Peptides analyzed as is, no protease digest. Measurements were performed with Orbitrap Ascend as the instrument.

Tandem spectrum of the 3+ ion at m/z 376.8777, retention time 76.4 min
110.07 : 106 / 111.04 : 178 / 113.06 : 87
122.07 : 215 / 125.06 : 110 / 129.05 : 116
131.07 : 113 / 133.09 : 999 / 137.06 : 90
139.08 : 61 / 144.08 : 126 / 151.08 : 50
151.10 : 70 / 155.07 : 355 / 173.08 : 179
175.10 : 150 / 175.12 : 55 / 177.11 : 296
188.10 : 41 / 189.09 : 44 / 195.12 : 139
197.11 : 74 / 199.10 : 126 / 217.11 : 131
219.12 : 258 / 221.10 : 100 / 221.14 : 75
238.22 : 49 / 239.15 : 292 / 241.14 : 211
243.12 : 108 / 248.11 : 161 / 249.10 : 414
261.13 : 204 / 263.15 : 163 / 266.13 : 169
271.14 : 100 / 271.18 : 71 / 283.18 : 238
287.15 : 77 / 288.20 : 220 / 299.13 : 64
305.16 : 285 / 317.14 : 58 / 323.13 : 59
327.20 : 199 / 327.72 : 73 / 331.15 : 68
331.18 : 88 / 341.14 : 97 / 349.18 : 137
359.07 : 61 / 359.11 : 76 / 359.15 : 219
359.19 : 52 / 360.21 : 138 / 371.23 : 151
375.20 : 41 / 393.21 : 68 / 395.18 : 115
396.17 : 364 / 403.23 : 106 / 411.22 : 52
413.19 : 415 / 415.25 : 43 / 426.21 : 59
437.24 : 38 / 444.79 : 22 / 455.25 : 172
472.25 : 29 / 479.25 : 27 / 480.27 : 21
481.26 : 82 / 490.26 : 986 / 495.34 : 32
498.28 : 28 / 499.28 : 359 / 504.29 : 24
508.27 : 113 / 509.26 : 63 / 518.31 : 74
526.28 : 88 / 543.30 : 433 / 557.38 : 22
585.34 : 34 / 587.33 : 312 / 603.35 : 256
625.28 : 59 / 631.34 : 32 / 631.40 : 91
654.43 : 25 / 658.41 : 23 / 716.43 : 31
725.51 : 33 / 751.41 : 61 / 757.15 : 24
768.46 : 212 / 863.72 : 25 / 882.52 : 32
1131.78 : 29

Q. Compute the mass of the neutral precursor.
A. The expression (m/z − 1.00728) × 3 evaluates to 1127.611 Da.

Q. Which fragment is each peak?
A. 110.07 [imm(H)], 248.11 [b2-H2O], 249.10 [b2-NH3], 266.13 [b2], 271.18 [y2-NH3], 288.20 [y2], 395.18 [b3-H2O], 396.17 [b3-NH3], 403.23 [y3], 413.19 [b3], 472.25 [y4-H2O], 490.26 [y4], 498.28 [a4], 508.27 [b4-H2O], 509.26 [b4-NH3], 526.28 [b4], 585.34 [y5-H2O], 603.35 [y5], 716.43 [y6]

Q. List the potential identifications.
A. QHFLLSDRL
Conf.: confident
Alternatives: none

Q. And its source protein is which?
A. Acidic fibroblast growth factor intracellular-binding protein (FIBP, O43427), residues 161 to 169.

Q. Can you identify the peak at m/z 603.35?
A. Assignment for m/z 603.35: y5, i.e. the last 5 residues (LSDRL), charge 1+.

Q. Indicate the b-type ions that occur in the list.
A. b2, b3 and b4.